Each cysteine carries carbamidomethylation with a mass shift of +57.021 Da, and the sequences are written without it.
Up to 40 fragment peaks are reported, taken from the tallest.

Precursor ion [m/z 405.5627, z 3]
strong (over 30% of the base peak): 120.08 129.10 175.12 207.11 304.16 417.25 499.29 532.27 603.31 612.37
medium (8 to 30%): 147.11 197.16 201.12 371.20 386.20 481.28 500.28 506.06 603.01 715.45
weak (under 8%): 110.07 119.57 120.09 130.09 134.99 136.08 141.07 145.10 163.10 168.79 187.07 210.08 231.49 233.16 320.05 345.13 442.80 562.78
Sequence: KQELLADIQ[Deamidated]R
Estimated confidence: near certain, 99%
Chemical formula: C52H91N15O18; Calculated mass: 1213.6667 Da; Error: -0.3 ppm; Share of listed intensity explained: 68%; Cleavages seen: 7 of 9; Source protein: Cytohesin-1 (CYTH1, Q15438); Protein positions: 27-36; Protein's organism: Homo sapiens; Precursor neutral mass: 1213.666 Da; Order taken from the database: K1-E3
Peak assignments: 175.12: y1 | 304.16: y2 | 417.25: y3 | 532.27: y4 | 603.31: y5 | 386.20: b3 | 499.29: b4 | 612.37: b5 | 120.08: b2-H2O 2+ | 481.28: b4-H2O | 187.07: int. AD

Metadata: The sample analysed here came from Homo sapiens. The sample was digested using trypsin. Method used for fragmentation: HCD.